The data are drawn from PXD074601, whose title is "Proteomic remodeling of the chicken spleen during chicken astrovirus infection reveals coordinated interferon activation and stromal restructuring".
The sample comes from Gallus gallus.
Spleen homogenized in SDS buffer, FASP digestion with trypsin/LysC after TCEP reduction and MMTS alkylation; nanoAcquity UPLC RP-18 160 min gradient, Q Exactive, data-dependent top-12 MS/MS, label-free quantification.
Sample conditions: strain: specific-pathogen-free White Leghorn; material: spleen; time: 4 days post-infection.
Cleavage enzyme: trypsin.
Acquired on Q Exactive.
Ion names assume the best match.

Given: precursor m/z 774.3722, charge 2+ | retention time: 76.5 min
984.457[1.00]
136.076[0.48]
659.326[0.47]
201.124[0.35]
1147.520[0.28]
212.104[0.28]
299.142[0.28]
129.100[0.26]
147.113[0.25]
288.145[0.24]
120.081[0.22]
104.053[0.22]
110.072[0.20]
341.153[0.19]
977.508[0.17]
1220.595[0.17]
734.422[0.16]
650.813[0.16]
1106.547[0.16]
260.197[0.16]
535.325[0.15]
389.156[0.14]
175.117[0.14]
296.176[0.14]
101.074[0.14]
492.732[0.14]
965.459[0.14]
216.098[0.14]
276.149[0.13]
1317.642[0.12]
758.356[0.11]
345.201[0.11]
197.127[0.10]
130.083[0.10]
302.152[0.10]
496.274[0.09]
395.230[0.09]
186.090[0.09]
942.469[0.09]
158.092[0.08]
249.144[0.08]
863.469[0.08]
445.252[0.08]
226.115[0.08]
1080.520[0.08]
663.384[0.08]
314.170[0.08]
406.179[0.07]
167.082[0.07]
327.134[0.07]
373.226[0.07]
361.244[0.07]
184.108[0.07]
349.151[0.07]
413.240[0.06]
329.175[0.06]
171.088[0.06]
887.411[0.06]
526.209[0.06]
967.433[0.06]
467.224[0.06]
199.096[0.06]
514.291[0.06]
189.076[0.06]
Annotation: 984.457 is y_8, 136.076 is immonium Y, 1147.520 is y_9, 129.100 is a_2, 104.053 is immonium M, 110.072 is immonium H, 175.117 is y_1, 492.732 is y_8²⁺, 758.356 is y_6, 302.152 is GML internal, 158.092 is y_1-NH3, 887.411 is y_7, 967.433 is y_8-NH3
Suggested sequence: VGMLYPEMSVHER
Confidence: highly likely
Molecular formula: C67H106N18O20S2 | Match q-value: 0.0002 | From protein: Dynactin subunit 1 (DCTN1, P35458) | Measured neutral mass: 1546.730 Da
Probable second peptide in the scan: DIPNENEAQFQIK, 2+, precursor 773.38. Ions: 147.113 is y_1, 260.197 is y_2, 535.325 is y_4, 663.384 is y_5, 734.422 is y_6, 977.508 is y_8, 1106.547 is y_9, 1220.595 is y_10, 1317.642 is y_11